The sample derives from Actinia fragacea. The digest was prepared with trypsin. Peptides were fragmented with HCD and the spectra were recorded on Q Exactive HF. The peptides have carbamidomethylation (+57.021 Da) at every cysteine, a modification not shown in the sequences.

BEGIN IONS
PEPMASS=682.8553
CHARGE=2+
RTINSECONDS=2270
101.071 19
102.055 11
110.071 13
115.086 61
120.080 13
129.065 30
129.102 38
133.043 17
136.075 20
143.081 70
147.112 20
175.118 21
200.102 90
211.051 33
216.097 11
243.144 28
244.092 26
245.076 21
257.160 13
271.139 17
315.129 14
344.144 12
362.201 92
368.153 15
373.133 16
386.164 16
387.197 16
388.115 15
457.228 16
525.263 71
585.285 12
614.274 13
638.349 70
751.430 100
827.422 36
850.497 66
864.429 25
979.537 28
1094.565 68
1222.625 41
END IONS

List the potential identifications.
AAGADEVILYSQK
Probability: 99%

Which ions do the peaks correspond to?
Q immonium at 101.071 | E immonium at 102.055 | a2 at 115.086 | int. AG at 129.065 | y1-H2O at 129.102 | Y immonium at 136.075 | b2 at 143.081 | y1 at 147.112 | b3 at 200.102 | int. SQ at 216.097 | a4 at 243.144 | int. GAD at 244.092 | int. DE at 245.076 | y2-H2O at 257.160 | b4 at 271.139 | int. AGAD at 315.129 | int. DEV at 344.144 | y3 at 362.201 | b5-H2O at 368.153 | int. GADE at 373.133 | b5 at 386.164 | int. DEVI at 457.228 | y4 at 525.263 | b7 at 614.274 | y5 at 638.349 | y6 at 751.430 | y7 at 850.497 | y8 at 979.537 | y9 at 1094.565 | y11 at 1222.625